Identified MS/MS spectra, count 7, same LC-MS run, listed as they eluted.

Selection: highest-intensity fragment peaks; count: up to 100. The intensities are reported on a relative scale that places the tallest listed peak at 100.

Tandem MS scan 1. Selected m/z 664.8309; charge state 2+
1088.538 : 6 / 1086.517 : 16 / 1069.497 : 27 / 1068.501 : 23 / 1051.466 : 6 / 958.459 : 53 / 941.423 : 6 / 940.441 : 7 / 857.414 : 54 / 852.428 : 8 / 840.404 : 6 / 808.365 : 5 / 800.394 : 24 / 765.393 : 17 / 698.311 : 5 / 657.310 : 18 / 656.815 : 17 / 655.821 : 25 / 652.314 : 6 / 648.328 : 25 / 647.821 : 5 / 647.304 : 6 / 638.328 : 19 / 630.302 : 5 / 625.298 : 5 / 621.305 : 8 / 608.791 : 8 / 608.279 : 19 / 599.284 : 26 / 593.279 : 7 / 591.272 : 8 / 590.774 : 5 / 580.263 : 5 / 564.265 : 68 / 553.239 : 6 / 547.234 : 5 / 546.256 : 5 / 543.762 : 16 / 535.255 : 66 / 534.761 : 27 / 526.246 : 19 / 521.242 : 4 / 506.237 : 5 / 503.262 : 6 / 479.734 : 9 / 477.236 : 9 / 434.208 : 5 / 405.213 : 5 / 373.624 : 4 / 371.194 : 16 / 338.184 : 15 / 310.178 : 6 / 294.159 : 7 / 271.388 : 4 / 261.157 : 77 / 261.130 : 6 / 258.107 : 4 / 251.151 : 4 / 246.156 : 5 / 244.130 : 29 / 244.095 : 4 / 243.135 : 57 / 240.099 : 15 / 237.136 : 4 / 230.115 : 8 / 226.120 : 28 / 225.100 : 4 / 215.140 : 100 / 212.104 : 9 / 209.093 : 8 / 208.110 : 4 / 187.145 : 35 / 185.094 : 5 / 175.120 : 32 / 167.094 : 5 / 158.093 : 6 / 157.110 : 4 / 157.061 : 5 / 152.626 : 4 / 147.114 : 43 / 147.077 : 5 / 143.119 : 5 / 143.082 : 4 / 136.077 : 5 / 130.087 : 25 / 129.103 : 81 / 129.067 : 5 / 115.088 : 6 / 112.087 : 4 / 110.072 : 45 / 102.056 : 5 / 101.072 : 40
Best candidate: LEQTGHVSSENK
How sure: 99%
Assigned peaks:
101.072  imm Q
102.056  imm E
110.072  imm H
129.103  y1-H2O
130.087  y1-NH3
147.114  y1
212.104  int. QT-H2O
215.140  a2
230.115  int. QT
237.136  int. HV
240.099  int. EQ-H2O
243.135  b2
244.095  int. EN
244.130  y2-NH3
258.107  int. EQ
261.157  y2
294.159  int. GHV
371.194  b3
477.236  y4
479.734  y9++
526.246  b10-NH3++
535.255  y10-NH3++
543.762  y10++
546.256  y5-H2O
547.234  y5-NH3
564.265  y5
599.284  y11-H2O++
608.279  y11++
655.821  prec-H2O++
765.393  b7
800.394  y7
852.428  b8
857.414  y8
958.459  y9
1051.466  b10-NH3
1068.501  b10
1069.497  y10-NH3
1086.517  y10

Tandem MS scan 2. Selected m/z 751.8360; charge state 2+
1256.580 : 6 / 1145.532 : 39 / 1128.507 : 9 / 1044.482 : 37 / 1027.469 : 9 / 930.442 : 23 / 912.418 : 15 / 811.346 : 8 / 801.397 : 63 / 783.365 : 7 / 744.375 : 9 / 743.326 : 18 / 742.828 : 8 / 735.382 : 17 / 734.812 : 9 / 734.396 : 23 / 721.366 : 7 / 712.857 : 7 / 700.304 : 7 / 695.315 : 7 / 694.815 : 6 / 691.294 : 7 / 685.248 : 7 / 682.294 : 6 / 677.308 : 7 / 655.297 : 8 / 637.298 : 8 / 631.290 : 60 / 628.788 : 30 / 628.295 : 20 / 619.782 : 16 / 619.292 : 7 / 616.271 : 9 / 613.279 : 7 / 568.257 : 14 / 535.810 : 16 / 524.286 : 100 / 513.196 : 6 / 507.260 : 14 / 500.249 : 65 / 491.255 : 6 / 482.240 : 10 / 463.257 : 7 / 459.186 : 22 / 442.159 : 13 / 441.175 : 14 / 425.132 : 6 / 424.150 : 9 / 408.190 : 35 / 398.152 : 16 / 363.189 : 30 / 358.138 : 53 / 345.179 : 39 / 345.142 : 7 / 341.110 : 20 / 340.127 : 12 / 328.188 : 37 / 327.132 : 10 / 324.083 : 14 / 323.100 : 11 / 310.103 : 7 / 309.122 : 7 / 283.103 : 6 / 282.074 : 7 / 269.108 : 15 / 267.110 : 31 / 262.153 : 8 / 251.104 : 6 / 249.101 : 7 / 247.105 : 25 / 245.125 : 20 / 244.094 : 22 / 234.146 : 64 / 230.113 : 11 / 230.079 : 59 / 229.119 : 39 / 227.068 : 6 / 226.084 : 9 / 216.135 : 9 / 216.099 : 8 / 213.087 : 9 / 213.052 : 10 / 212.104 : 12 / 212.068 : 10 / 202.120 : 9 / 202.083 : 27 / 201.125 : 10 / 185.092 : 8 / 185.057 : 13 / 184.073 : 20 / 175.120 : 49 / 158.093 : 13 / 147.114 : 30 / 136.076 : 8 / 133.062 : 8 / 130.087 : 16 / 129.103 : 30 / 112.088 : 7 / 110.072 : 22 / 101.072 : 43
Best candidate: NDQTNEGIMHESK
How sure: 99%
Assigned peaks:
101.072  imm Q
110.072  imm H
129.103  y1-H2O
130.087  y1-NH3
147.114  y1
202.083  a2
202.120  int. QT-CO
212.068  b2-H2O
212.104  int. QT-H2O
213.052  b2-NH3
216.099  int. TN
216.135  y2-H2O
230.079  b2
230.113  int. QT
234.146  y2
244.094  int. DQ
249.101  int. HE-H2O
267.110  int. HE
269.108  int. MH
327.132  int. DQT-H2O
340.127  b3-H2O
341.110  b3-NH3
345.142  int. DQT
345.179  y3-H2O
358.138  b3
363.189  y3
398.152  int. MHE
441.175  b4-H2O
442.159  b4-NH3
459.186  b4
482.240  y4-H2O
500.249  y4
613.279  y5-H2O
628.295  y11-H2O++
628.788  y11-NH3++
631.290  y5
637.298  y11++
685.248  b6-NH3
694.815  y12++
695.315  y12++ 13C
742.828  prec-H2O++
743.326  prec-NH3++
744.375  y6
801.397  y7
930.442  y8
1044.482  y9
1128.507  y10-NH3
1145.532  y10

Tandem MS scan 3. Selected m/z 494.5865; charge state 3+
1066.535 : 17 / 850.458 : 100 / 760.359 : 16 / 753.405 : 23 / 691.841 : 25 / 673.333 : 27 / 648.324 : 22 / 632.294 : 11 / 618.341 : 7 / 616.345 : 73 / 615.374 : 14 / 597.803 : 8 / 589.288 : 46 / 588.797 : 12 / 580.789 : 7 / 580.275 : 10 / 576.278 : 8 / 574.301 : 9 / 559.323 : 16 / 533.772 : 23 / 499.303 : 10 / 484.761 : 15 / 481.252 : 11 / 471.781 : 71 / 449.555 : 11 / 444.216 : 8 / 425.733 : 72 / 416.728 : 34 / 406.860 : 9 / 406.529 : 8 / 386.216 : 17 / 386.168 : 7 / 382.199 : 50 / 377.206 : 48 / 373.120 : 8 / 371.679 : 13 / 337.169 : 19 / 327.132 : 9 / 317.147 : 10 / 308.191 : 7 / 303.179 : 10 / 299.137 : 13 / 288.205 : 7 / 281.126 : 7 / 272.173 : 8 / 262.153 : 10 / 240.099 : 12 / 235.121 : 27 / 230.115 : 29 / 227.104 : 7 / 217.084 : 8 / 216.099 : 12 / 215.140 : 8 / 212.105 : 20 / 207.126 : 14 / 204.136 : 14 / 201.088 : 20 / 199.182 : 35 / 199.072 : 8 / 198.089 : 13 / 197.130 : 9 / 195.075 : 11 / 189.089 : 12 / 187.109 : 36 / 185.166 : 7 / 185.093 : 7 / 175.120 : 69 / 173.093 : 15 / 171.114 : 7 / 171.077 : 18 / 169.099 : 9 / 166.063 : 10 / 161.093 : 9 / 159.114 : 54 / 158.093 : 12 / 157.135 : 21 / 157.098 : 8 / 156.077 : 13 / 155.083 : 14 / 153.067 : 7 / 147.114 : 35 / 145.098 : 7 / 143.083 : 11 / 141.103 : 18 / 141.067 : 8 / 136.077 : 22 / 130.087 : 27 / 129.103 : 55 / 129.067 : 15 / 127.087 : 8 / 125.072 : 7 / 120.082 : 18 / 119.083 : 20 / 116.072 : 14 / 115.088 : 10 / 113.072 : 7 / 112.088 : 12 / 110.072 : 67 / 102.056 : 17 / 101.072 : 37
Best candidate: VSTQSEPHGSPISR
How sure: 99%
Assigned peaks:
101.072  imm Q
102.056  imm E
110.072  imm H
112.088  imm R-NH3
157.098  int. SP-CO
158.093  y1-NH3
159.114  a2
161.093  int. ST-CO
169.099  b2-H2O
171.077  int. ST-H2O
175.120  y1
185.093  int. SP
187.109  b2
189.089  int. ST
198.089  int. QS-H2O
199.072  int. SE-H2O
207.126  int. PH-CO
212.105  int. TQ-H2O
216.099  int. QS
217.084  int. SE
227.104  int. EP
230.115  int. TQ
235.121  int. PH
262.153  y2
299.137  int. STQ-H2O
317.147  int. STQ
377.206  y7++
416.728  y8-H2O++
425.733  y8++
481.252  y9-H2O++
533.772  y10++
559.323  y5
588.797  y11-H2O++
589.288  y11-NH3++
597.803  y11++
616.345  y6
632.294  b6
648.324  y12++
691.841  y13++
753.405  y7
850.458  y8
1066.535  y10

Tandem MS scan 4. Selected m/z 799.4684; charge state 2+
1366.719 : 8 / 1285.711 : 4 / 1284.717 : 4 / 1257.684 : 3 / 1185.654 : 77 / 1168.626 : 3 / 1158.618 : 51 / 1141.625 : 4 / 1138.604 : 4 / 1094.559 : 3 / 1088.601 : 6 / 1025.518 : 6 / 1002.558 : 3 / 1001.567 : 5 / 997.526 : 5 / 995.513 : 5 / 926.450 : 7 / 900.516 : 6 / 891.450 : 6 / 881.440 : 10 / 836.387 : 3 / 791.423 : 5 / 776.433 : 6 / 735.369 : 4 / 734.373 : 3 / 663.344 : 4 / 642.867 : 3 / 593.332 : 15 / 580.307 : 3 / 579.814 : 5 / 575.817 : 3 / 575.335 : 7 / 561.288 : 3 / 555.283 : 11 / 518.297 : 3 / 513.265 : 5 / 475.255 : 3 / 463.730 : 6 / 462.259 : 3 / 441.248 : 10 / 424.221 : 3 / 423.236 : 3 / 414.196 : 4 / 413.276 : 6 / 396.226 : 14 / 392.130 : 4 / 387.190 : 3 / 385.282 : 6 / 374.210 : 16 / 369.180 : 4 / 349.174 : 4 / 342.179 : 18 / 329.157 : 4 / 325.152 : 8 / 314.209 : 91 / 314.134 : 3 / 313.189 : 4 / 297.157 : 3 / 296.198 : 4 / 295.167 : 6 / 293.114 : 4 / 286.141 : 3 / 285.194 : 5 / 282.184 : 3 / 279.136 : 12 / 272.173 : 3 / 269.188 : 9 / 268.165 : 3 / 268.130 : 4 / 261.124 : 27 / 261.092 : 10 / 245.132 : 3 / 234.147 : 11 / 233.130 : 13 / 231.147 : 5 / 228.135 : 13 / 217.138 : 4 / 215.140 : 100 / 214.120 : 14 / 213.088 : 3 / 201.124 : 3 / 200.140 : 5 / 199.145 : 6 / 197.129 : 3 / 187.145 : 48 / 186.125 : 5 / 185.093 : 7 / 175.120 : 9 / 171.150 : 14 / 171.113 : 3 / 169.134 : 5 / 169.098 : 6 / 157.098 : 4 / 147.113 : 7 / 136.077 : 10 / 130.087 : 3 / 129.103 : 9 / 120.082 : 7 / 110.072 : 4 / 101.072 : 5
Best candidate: TIVVPSTTPALTIER
How sure: 99%
Assigned peaks:
157.098  int. PS-CO
169.098  int. PA
171.150  int. VV-CO
175.120  y1
185.093  int. PS
187.145  a2
197.129  b2-H2O
199.145  int. VV
215.140  b2
268.130  int. PST-H2O
282.184  int. PAL
286.141  int. PST
296.198  b3-H2O
314.209  b3
385.282  a4
387.190  int. PSTT
413.276  b4
518.297  y4
555.283  int. PSTTPA
593.332  y11++
642.867  y12++
900.516  y8
1001.567  y9
1088.601  y10
1168.626  y11-NH3
1185.654  y11
1284.717  y12
1285.711  y12 13C

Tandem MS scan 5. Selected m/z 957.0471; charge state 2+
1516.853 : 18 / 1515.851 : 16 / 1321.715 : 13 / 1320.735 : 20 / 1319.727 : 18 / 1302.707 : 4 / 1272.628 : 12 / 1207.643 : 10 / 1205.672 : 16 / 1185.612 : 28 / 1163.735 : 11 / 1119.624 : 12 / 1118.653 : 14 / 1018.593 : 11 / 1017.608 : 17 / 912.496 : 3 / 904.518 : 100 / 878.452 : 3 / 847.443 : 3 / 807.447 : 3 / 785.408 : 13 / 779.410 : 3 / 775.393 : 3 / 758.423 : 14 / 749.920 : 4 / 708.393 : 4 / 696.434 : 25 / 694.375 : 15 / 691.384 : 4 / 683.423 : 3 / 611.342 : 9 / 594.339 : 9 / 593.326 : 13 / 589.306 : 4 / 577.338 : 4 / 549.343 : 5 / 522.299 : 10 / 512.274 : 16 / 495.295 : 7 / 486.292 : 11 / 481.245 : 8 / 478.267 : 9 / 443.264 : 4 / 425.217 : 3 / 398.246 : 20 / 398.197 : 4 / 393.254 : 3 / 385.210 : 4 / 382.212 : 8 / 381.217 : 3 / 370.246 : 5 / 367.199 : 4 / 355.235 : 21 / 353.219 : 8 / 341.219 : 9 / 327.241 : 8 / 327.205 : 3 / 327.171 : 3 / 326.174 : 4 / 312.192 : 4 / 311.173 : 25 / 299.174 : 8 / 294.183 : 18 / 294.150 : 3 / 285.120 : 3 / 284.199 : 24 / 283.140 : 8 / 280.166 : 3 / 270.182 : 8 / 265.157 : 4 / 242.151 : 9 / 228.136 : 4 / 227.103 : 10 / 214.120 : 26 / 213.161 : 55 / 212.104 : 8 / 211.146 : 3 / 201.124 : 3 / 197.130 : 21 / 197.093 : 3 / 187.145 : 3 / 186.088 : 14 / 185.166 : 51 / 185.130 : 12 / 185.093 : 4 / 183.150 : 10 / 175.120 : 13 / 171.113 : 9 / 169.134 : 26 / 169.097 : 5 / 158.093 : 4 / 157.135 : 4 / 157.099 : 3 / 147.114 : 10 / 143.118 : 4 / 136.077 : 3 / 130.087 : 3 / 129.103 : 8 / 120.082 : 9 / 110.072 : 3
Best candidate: VIANPVNSTIPITAEVFK
How sure: 99%
Assigned peaks:
120.082  imm F
129.103  y1-H2O
130.087  y1-NH3
147.114  y1
157.135  int. IA-CO
158.093  int. AN-CO
169.134  int. PV-CO
183.150  int. IP-CO
185.130  int. IA
185.166  a2
186.088  int. AN
197.130  int. PV
211.146  int. IP
212.104  int. NP
213.161  b2
214.120  int. VN
283.140  int. ANP
284.199  b3
294.183  y2
299.174  int. IAN
311.173  int. NPV
312.192  int. TIP
370.246  a4
381.217  b4-NH3
382.212  int. ANPV
393.254  y3
398.246  b4
425.217  int. NPVN
478.267  b5-NH3
495.295  b5
512.274  int. PITAE
522.299  y4
577.338  b6-NH3
593.326  y5
594.339  y11-H2O++
611.342  int. PITAEV
691.384  b7-NH3
694.375  y6
708.393  b7
749.920  y14-NH3++
758.423  y14++
807.447  y7
904.518  y8
1017.608  y9
1118.653  y10
1205.672  y11
1302.707  y12-NH3
1319.727  y12
1320.735  b13
1515.851  y14
1516.853  y14 13C

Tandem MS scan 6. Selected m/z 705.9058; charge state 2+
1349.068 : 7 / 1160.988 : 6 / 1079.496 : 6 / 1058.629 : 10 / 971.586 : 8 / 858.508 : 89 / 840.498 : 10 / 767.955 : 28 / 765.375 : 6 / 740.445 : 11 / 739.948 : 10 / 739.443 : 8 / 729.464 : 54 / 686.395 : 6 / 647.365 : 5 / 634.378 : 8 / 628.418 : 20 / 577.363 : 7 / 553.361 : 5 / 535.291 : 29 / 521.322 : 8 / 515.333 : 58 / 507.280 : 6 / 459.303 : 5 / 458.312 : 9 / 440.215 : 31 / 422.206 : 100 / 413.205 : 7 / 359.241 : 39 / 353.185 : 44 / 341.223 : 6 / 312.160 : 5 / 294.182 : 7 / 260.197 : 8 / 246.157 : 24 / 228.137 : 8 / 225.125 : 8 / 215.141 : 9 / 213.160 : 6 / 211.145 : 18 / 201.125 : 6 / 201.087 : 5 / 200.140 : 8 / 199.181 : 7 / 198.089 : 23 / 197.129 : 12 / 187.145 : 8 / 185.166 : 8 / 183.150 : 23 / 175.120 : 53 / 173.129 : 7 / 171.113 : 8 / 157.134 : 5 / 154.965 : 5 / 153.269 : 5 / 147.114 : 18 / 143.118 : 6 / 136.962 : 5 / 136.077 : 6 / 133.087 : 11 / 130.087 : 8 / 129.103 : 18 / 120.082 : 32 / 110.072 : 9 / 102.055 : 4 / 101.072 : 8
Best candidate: (-17.03)-QIQSLETLGVLAR
How sure: 99%
Assigned peaks:
101.072  imm Q
102.055  imm E
143.118  int. LG-CO
171.113  int. LG
173.129  int. SL-CO
175.120  y1
185.166  int. VL-CO
187.145  int. TL-CO
197.129  a2
201.125  int. SL
213.160  int. VL
215.141  int. TL
225.125  b2
246.157  y2
341.223  int. GVLA
353.185  b3
359.241  y3
422.206  b4-H2O
440.215  b4
458.312  y4
515.333  y5
535.291  b5-H2O
628.418  y6
729.464  y7
765.375  b7-H2O
840.498  y8-H2O
858.508  y8
971.586  y9
1058.629  y10

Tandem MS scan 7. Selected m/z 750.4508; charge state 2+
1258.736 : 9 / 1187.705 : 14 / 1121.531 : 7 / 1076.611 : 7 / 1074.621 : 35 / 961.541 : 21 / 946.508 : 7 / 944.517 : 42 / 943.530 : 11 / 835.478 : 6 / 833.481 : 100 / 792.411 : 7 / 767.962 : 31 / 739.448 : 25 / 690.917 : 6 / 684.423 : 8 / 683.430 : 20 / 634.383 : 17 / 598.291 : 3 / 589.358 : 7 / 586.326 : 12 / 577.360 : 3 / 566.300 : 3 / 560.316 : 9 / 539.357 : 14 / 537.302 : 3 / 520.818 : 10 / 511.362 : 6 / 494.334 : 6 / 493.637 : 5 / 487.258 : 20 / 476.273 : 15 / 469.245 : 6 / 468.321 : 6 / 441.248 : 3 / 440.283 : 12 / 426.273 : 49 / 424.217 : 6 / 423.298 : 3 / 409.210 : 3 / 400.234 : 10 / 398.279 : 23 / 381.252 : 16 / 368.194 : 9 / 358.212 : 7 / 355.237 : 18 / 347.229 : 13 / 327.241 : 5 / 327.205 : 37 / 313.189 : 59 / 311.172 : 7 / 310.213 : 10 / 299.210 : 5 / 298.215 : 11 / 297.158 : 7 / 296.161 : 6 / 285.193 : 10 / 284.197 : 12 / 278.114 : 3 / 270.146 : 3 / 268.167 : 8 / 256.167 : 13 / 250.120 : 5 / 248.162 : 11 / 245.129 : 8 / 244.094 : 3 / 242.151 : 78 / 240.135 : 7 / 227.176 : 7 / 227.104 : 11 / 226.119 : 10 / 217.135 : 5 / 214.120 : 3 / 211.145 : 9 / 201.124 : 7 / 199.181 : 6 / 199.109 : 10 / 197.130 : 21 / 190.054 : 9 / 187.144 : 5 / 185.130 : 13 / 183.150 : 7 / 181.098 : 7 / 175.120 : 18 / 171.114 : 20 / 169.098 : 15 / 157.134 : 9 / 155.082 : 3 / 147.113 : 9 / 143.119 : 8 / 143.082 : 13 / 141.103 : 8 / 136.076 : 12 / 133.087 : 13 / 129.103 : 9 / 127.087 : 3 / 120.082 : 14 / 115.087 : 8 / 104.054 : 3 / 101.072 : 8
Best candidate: AAVALLQPFLEVTK
How sure: 99%
Assigned peaks:
101.072  imm Q
115.087  a2
120.082  imm F
129.103  y1-H2O
143.082  b2
143.119  int. AV-CO
147.113  y1
157.134  int. AL-CO
171.114  int. AV
185.130  int. AL
199.181  int. LL-CO
201.124  int. VT
217.135  int. PF-CO
226.119  int. QP
227.176  int. LL
242.151  b3
245.129  int. PF
248.162  y2
284.197  int. VAL
285.193  a4
298.215  int. ALL
313.189  b4
347.229  y3
355.237  int. LLQ
358.212  int. PFL
398.279  a5
426.273  b5
476.273  y4
487.258  int. PFLE
511.362  a6
539.357  b6
586.326  int. PFLEV
589.358  y5
833.481  y7
943.530  y8-H2O
944.517  y8-NH3
961.541  y8
1074.621  y9
1187.705  y10
1258.736  y11

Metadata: Derived from Homo sapiens. Method used for fragmentation: HCD.